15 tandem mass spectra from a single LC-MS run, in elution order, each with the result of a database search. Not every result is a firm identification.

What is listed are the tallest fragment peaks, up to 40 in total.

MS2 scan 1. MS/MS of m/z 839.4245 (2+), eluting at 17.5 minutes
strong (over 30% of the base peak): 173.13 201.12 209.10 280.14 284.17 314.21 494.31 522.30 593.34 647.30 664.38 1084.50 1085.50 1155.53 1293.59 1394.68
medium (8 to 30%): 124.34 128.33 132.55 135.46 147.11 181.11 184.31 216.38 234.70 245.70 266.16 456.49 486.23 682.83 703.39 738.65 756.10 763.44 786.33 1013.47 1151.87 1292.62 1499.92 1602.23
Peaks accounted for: 147.11 y1+, 284.17 y2+, 486.23 y4+, 786.33 y7+, 1013.47 y9+, 1084.50 y10+, 1155.53 y11+, 1292.62 y12+, 201.12 b2+, 314.21 b3+, 522.30 b5+, 593.34 b6+, 664.38 b7+, 763.44 b8+, 266.16 y2-H2O+, 173.13 a2+, 494.31 a5+, 181.11 internal-AH-CO, 209.10 internal-AH, 280.14 internal-AHA, 1085.50 y10+ M+1
Peptide: SLLAHAAVQNADSDHK with an M+1 precursor - 0.99

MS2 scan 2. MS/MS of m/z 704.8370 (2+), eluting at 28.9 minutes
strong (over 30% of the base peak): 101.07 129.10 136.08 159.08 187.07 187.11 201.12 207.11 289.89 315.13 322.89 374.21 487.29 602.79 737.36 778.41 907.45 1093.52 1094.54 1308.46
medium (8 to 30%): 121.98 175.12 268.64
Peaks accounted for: 175.12 y1+, 374.21 y3+, 487.29 y4+, 778.41 y6+, 907.45 y7+, 1093.52 y8+, 187.07 b2+, 315.13 b3+, 602.79 y9-NH3++, 159.08 a2+, 101.07 Q immonium, 136.08 Y immonium
Peptide: ADQWEYQIQAR with an M+1 precursor - 0.99

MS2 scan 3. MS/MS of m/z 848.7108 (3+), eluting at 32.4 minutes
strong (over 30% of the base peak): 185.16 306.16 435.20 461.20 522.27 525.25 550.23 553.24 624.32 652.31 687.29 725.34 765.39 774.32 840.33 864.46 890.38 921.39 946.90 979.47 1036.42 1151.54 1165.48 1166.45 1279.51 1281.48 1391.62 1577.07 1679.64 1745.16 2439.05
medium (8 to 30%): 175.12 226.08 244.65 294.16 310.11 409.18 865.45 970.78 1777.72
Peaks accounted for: 175.12 y1+, 306.16 y2+, 435.20 y3+, 550.23 y4+, 687.29 y5+, 774.32 y6+, 921.39 y7+, 461.20 y7++, 1036.42 y8+, 1165.48 y9+, 1279.51 y10+, 1679.64 y14+, 840.33 y14++, 553.24 b6+, 652.31 b7+, 765.39 b8+, 864.46 b9+, 1151.54 b12+, 525.25 a6+, 624.32 a7+, 294.16 internal-GHV, 409.18 internal-N[Deamidated]GHV
Peptide: TAAN[Deamidated]GHVIVDGDINEDFSHDEMR with an M+1 precursor - 0.90

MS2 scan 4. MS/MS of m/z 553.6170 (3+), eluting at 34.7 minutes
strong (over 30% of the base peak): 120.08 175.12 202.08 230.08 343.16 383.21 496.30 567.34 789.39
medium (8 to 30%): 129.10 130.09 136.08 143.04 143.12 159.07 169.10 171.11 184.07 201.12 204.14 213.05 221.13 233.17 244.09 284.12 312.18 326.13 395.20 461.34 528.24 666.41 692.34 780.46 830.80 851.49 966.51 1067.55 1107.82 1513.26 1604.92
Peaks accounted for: 175.12 y1+, 312.18 y2+, 383.21 y3+, 496.30 y4+, 567.34 y5+, 666.41 y6+, 780.46 y7+, 851.49 y8+, 966.51 y9+, 1067.55 y10+, 230.08 b2+, 343.16 b3+, 213.05 b2-NH3+, 326.13 b3-NH3+, 202.08 a2+, 143.12 internal-VA-CO, 171.11 internal-VA, 120.08 F immonium
Peptide: NDLFTTDANVALAHR with an M+1 precursor - 0.99

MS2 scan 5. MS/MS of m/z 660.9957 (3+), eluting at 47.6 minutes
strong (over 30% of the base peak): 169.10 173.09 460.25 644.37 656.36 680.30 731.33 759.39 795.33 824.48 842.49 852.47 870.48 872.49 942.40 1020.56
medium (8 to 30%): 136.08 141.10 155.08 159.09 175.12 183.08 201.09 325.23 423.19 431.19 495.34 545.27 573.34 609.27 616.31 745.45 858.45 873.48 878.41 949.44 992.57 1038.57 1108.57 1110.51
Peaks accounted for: 423.19 y3+, 609.27 y4+, 680.30 y5+, 795.33 y6+, 942.40 y7+, 1110.51 y9+, 201.09 b2+, 870.48 b8+, 1038.57 b10+, 545.27 y4-CH4SO+, 616.31 y5-CH4SO+, 731.33 y6-CH4SO+, 878.41 y7-CH4SO+, 949.44 y8-CH4SO+, 183.08 b2-H2O+, 656.36 b6-H2O+, 852.47 b8-H2O+, 1020.56 b10-H2O+, 173.09 a2+, 842.49 a8+, 141.10 internal-PA-CO, 169.10 internal-PA, 431.19 internal-PAFD, 159.09 W immonium
Peptide: EAFGLRPVPAFDAWM[Oxidation]EK with an M+1 precursor - 0.90

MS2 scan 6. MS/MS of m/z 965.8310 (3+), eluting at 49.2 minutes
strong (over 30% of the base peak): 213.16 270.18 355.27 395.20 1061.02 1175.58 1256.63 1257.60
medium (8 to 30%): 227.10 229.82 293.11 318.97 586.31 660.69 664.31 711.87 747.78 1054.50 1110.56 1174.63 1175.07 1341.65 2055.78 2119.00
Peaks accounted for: 395.20 y3+, 664.31 y6+, 1174.63 y11+, 1061.02 y19++, 1110.56 y20++, 1175.07 y21++, 1256.63 y22++, 1341.65 y24++, 213.16 b2+, 270.18 b3+, 293.11 internal-YE, 1175.58 y21++ M+1
Peptide: VIGIYEVPAYENRTDLVNAIGPDGYR with an M+1 precursor - 0.90

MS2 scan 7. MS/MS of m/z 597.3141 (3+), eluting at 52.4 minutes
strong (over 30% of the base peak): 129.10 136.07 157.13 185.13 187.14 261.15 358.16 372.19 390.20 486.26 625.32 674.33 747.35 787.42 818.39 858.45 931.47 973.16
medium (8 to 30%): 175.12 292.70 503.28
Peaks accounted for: 261.15 y2+, 390.20 y3+, 503.28 y4+, 747.35 y6+, 818.39 y7+, 931.47 y8+, 674.33 b6+, 787.42 b7+, 858.45 b8+, 129.10 y1-H2O+, 372.19 y3-H2O+, 486.26 y4-NH3+, 157.13 internal-LA-CO, 185.13 internal-LA, 358.16 internal-DEL
Peptide: STKDELLAIADELENK with an M+1 precursor - 0.99

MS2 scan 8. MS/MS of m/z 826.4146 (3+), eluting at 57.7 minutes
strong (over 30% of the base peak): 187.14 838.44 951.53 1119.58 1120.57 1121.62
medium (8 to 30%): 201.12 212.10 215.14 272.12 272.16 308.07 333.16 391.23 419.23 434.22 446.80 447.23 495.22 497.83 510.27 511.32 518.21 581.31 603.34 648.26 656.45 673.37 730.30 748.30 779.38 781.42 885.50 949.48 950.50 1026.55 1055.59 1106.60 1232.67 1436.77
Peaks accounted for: 510.27 y4+, 581.31 y5+, 781.42 y7+, 838.44 y8+, 951.53 y9+, 1121.62 y11+, 308.07 b2+, 518.21 b4+, 748.30 b6+, 730.30 b6-H2O+, 272.16 internal-SLA, 495.22 internal-PEGPN
Peptide: M[Oxidation]C[Carbamidomethyl]PIETPEGPNIGLIGSLATYAR with an M+1 precursor - 0.90

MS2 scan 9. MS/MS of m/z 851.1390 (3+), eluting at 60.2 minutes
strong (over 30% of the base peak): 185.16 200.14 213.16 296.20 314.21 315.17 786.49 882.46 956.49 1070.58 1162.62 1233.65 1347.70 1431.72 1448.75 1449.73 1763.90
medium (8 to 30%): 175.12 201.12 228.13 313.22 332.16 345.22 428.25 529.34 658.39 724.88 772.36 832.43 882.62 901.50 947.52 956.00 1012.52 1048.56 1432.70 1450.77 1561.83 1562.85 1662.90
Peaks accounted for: 175.12 y1+, 345.22 y3+, 529.34 y5+, 658.39 y6+, 786.49 y7+, 901.50 y8+, 1048.56 y9+, 1162.62 y10+, 1233.65 y11+, 1347.70 y12+, 1448.75 y13+, 724.88 y13++, 1561.83 y14+, 1662.90 y15+, 1763.90 y16+, 882.46 y16++, 956.00 y17++, 213.16 b2+, 314.21 b3+, 1431.72 y13-NH3+, 296.20 b3-H2O+, 185.16 a2+, 200.14 internal-NL-CO, 201.12 internal-VT, 228.13 internal-NL, 315.17 internal-TVN, 428.25 internal-TVNL, 956.49 y17++ M+1
Peptide: LVTVNLFTTITNANFDKEAIVAR with an M+1 precursor - 0.98

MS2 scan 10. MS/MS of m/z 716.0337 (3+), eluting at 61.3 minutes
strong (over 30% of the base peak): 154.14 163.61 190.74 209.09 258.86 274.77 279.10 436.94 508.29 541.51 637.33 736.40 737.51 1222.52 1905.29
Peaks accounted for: 508.29 y4+, 637.33 y5+, 736.40 y6+, 279.10 b2+
Peptide: YDVGDKLGFLEATVEYGLR with an M+1 precursor - 0.60

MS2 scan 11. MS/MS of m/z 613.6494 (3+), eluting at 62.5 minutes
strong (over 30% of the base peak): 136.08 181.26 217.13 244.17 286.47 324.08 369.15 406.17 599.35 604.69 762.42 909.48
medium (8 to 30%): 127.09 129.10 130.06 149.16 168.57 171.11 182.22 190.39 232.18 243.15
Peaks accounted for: 244.17 y2+, 599.35 y5+, 762.42 y6+, 909.48 y7+, 129.10 y1-H2O+, 171.11 internal-GL, 406.17 internal-YNQ, 136.08 Y immonium
Peptide: AGLEWAFGPFYNQLPK with an M+1 precursor - 0.90

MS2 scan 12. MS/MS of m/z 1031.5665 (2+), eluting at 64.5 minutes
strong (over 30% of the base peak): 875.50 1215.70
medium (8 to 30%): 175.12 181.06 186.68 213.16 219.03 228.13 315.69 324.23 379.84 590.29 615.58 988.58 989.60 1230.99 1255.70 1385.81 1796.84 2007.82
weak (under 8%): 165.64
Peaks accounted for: 875.50 y8+, 988.58 y9+, 1215.70 y11+, 1385.81 y13+, 213.16 b2+, 228.13 internal-IN, 324.23 internal-LLP
Peptide: VLEN[Deamidated]GYGINLLPLATFAQK - 0.90

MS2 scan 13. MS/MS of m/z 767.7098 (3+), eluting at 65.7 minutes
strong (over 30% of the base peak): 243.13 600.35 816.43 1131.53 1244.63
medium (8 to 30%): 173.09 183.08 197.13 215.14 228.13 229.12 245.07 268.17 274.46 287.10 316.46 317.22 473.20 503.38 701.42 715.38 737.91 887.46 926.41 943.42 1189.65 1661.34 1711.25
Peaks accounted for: 317.22 y3+, 600.35 y5+, 715.38 y6+, 816.43 y7+, 887.46 y8+, 1131.53 y10+, 1244.63 y11+, 183.08 b2-H2O+, 926.41 b9-H2O+, 173.09 a2+, 229.12 internal-IN[Deamidated]
Peptide: EAIN[Deamidated]GQMQAILDEATDPWGIK - 0.70 / EAINGQMQAILDEATDPWGIK with an M+1 precursor - 0.10

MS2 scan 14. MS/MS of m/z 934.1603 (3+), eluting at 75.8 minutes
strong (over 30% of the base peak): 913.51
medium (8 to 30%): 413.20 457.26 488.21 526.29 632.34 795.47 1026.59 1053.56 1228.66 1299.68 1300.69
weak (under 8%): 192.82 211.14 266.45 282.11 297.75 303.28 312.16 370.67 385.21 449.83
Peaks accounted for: 632.34 y5+, 913.51 y8+, 457.26 y8++, 1026.59 y9+, 1228.66 y11+, 1299.68 y12+, 413.20 b4+, 526.29 b5+, 795.47 b8+, 282.11 b3-H2O+, 385.21 a4+, 211.14 internal-PL, 1300.69 y12+ M+1
Peptide: DSPLIVGLGSGENFIASDIPAILDQTR with an M+2 precursor - 0.90

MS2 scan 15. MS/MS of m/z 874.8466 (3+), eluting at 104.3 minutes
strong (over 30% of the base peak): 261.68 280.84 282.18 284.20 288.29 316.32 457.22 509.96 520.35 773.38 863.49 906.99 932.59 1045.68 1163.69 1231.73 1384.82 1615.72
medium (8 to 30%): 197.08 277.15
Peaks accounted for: 520.35 y4+, 863.49 y7+, 284.20 b3+, 932.59 b9+, 1045.68 b10+, 1231.73 b12+
Peptide: ALVLIATHLIADVESVLDEVIFIK with an M+1 precursor - 0.90

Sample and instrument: The study's record names Anaerostipes caccae and Pseudoramibacter alactolyticus. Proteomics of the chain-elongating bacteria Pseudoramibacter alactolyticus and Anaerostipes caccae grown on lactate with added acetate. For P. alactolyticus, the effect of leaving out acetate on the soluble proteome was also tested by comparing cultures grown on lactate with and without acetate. Mid-exponential cell pellets lysed by bead beating in deoxycholate/B-PER, TCA precipitation, reduction/alkylation, trypsin digestion, C18 tip cleanup; label-free nanoLC-MS/MS on Q Exactive, C18, positive mode, Top10 DDA. Recorded for this sample: material: cells; time: mid-exponential phase. Digestion was done with trypsin. The mass spectrometer used was Q Exactive, with HCD as the fragmentation method.